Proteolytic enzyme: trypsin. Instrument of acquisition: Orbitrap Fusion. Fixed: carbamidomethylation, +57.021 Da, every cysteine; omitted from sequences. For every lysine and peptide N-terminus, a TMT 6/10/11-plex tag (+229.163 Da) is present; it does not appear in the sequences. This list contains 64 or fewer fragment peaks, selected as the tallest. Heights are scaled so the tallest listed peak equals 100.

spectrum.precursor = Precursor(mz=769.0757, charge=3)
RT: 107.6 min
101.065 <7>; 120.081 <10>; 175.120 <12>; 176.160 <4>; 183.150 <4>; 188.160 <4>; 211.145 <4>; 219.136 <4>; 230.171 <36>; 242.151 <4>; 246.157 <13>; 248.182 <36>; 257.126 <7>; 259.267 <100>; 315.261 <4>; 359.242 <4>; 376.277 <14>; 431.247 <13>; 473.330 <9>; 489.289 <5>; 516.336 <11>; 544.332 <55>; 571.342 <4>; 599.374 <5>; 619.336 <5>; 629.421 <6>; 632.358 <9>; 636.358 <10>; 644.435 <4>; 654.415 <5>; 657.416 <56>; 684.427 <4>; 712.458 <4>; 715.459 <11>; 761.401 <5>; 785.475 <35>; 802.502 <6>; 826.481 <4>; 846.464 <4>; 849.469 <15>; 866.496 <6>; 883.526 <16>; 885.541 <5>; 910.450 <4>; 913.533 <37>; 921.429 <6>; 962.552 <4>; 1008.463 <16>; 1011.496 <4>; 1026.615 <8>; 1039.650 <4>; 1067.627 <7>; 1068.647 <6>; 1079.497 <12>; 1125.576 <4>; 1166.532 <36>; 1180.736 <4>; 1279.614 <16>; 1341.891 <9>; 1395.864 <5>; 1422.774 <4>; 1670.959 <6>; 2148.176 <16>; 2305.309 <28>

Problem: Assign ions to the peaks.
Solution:
y1 +R	175.120
y2 +A	246.157
y3 +I	359.242
y5 +CI	632.358
y6 +E	761.401
y7 +C	921.429
y8 +S	1008.463
y9 +A	1079.497
y10 +S	1166.532
y11 +I	1279.614
b2 +SN	431.247
b3 +L	544.332
b4 +L	657.416
b5 +Q	785.475
b6 +Q	913.533
b7 +L	1026.615
a3	516.336
a4	629.421
a6	885.541
internal LQ	242.151
internal QQ	257.126
intact tag	230.171

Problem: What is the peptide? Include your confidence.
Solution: SNLLQQLISASCECIIAR, confident, 99%